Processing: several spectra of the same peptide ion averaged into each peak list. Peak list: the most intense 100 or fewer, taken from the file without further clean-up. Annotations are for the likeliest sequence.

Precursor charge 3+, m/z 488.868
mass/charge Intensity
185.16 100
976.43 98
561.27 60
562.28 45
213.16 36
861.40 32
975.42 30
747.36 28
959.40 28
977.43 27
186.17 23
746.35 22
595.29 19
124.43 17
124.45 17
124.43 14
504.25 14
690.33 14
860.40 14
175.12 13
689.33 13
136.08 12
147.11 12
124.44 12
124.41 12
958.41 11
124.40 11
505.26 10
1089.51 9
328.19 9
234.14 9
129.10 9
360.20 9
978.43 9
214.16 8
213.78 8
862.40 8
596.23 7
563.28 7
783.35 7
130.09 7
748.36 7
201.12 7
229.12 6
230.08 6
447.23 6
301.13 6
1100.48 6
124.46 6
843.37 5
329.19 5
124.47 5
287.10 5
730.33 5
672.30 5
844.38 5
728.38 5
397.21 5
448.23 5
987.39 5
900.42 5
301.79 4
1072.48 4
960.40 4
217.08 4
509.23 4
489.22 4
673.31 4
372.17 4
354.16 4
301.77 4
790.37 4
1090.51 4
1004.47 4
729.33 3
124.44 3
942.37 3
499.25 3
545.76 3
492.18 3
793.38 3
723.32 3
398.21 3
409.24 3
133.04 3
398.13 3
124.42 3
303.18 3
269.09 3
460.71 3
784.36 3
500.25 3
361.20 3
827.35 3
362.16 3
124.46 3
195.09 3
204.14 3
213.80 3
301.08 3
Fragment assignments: 175.12 (y1) | 303.18 (y2) | 360.20 (y3) | 447.23 (y4) | 504.25 (y5) | 561.27 (y6) | 689.33 (y7) | 746.35 (y8) | 860.40 (y9) | 975.42 (y10) | 672.30 (y7-17) | 729.33 (y8-17) | 843.37 (y9-17) | 958.41 (y10-17) | 287.10 (int(DNG)) | 136.08 (immonium Y) | 361.20 (y3+i) | 562.28 (y6+i) | 563.28 (y6+2i) | 673.31 (y7-17+i) | 844.38 (y9-17+i)
ID: Y(ph)VFDNGQGGSGQR
Confidence: 95%
Modified residues: phosphorylation on Y1
Monoisotopic mass: 1463.5831 Da
Explained intensity: 27%
Cleavages seen: 10 of 12
Order not fixed by the main ion series: Y1-F3

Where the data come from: Sample source (organism): Escherichia coli. Fragmentation | HCD.